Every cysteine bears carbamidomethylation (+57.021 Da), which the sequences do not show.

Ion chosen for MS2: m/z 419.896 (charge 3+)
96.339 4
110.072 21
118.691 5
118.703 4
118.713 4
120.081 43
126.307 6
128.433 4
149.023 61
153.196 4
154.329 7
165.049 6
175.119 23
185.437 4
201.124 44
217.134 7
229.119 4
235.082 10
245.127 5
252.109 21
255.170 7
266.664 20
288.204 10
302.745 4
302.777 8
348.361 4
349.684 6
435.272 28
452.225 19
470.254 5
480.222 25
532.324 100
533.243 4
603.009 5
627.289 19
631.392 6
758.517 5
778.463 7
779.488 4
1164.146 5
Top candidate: DINHFVPFLR
Estimated confidence: secure, 99%
Modifications: none
Chemical formula: C60H88N16O14
Theoretical neutral mass: 1256.6666 Da
Explained intensity: 69%
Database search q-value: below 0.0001
Taxon: Drosophila melanogaster
Neutral mass: 1256.666 Da
Peak assignments: 175.119 (y1) | 288.204 (y2) | 435.272 (y3) | 532.324 (y4) | 266.664 (y4^2) | 631.392 (y5) | 778.463 (y6) | 229.119 (b2) | 480.222 (b4) | 627.289 (b5) | 201.124 (a2) | 452.225 (a4) | 217.134 (int PF-CO) | 245.127 (int PF) | 252.109 (int NH) | 110.072 (imm H) | 120.081 (imm F)

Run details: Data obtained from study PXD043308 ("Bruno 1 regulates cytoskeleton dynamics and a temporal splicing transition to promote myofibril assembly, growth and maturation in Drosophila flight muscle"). Organism(s): Drosophila melanogaster. Proteins were subjected to digestion with trypsin. Run on Q Exactive HF, fragmented with HCD.